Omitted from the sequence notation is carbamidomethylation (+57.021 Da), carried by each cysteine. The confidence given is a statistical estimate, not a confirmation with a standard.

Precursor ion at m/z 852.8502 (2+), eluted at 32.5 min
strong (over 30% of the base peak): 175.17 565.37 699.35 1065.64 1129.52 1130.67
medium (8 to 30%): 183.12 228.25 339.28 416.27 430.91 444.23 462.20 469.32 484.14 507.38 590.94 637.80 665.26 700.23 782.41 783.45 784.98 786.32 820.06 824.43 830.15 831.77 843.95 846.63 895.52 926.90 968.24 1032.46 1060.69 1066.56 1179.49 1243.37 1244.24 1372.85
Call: ASSSENPWM[+15.9949]TEYMR (prob. 0.98)
Modified residues: oxidation on M9; Formula: C71H105N19O26S2; Theoretical neutral mass: 1703.6920 Da; Mass error: -3.6 ppm; Intensity explained: 43%; Backbone bonds with an ion: 6 of 13; Taxon: Homo sapiens; Measured neutral mass: 1703.686 Da
Fragment matches: [(1129.52, "y8"), (1130.67, "y8 iso1"), (565.37, "y8^2"), (699.35, "y5"), (175.17, "y1"), (469.32, "y3"), (1032.46, "y7"), (444.23, "b5-H2O"), (843.95, "prec-H2O^2"), (228.25, "b3-H2O"), (462.20, "b5"), (700.23, "y5 iso1")]

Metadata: Species listed for the study: Homo sapiens and Human coronavirus OC43. The sample: strain: HEK293; material: cells. Digestion protease: trypsin. MS instrument: Orbitrap Fusion Lumos | fragmentation: HCD. Fragment m/z values are accurate only to about 0.5.